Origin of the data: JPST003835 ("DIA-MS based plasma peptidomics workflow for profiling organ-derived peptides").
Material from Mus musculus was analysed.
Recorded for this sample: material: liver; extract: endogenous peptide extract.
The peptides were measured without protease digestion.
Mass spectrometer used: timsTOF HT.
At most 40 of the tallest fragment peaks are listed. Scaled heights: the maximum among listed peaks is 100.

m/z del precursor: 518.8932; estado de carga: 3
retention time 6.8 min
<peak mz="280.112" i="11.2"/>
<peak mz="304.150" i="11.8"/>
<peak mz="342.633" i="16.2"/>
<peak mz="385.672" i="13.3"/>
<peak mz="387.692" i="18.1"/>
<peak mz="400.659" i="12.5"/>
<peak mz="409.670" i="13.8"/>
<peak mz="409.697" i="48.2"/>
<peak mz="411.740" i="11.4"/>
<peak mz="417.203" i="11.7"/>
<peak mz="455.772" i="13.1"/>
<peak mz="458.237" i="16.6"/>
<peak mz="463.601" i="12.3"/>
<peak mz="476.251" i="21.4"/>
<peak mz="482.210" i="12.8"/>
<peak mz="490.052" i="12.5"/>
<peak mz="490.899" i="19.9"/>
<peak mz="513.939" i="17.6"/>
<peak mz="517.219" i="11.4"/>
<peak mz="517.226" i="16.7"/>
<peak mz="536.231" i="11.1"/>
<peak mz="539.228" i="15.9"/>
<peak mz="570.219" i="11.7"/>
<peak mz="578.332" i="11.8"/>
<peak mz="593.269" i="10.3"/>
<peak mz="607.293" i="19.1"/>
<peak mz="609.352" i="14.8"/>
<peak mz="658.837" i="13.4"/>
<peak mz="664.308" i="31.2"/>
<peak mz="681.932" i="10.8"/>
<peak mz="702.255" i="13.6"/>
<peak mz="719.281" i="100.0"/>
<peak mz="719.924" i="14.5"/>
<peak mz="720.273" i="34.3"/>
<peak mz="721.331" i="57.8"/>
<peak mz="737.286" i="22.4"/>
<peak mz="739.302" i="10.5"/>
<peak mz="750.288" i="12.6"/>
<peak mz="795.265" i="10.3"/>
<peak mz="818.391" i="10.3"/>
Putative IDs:
* EPNHGSDPGGMETRA - very likely
Modifications: none
Molecular formula: C61H95N21O25S
Calculated mass: 1553.6529 Da
Taxon: Mus musculus
Interpreted peaks:
- y5^2, 304.150
- y8^2, 409.697
- y4-H2O, 458.237
- y4, 476.251
- b5-H2O, 517.219
- y11^2, 539.228
- y5, 607.293
- y6, 664.308
- b7-H2O, 719.281
- b7-NH3, 720.273
- y7, 721.331
- b7, 737.286
- y8, 818.391